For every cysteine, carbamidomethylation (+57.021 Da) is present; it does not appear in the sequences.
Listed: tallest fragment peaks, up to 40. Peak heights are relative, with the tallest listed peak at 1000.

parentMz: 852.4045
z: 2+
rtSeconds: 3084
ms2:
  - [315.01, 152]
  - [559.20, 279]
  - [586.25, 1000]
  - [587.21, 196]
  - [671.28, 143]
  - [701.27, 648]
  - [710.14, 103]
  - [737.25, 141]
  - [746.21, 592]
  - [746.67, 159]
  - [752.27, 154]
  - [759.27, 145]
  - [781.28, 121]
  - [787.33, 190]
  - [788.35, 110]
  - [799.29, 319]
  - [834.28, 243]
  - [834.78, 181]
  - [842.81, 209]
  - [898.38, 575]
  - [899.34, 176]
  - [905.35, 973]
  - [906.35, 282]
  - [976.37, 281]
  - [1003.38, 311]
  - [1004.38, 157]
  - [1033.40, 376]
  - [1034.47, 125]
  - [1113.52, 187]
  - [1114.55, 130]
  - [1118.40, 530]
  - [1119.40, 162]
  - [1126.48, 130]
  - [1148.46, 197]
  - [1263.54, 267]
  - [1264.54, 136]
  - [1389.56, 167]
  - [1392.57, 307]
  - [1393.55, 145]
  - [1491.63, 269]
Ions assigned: y3 +PAK 315.01, y6 +PSS 586.25, y7 +D 701.27, y9 +GF 905.35, y10 +A 976.37, y11 +G 1033.40, y12 +D 1148.46, y13 +D 1263.54, y14 +E 1392.57, y15 +V 1491.63, y15^2 746.21, b6 671.28, b8 +GA 799.29, b10 +GF 1003.38, b11 +D 1118.40, b14 +PSS 1389.56, y15-H2O^2 737.25, b7-H2O 710.14, b8-H2O 781.28, y6+i 587.21, y9+i 906.35, b10+i 1004.38, y11+i 1034.47, b11+i 1119.40, y13+i 1264.54, y14+i 1393.55
Suggested sequence: VIVEDDGAGFDPSSPAK
ID confidence: confident
Lower-ranked matches: -
Mods: none
Formula: C74H114N18O28
Calculated monoisotopic mass: 1702.8050 Da
Mass error: -6.2 ppm
Intensity explained: 74%
Backbone bonds with an ion: 10 of 16
Protein: histidine kinase (HLI17_13650, A0A7Y2R4W8)
Position in protein: 297-313
Residues whose order the peaks leave open: V1-I2, G9-F10, P12-S14, P15-K17

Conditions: Organism(s): Rhizobium cf. leguminosarum. Conditions of this sample: material: whole cell lysate; treatment: sulfoquinovose. Protein digestion was performed with trypsin. These are CID spectra acquired on LTQ Orbitrap Elite. Fragments were measured at unit resolution, so match them within 0.5 m/z.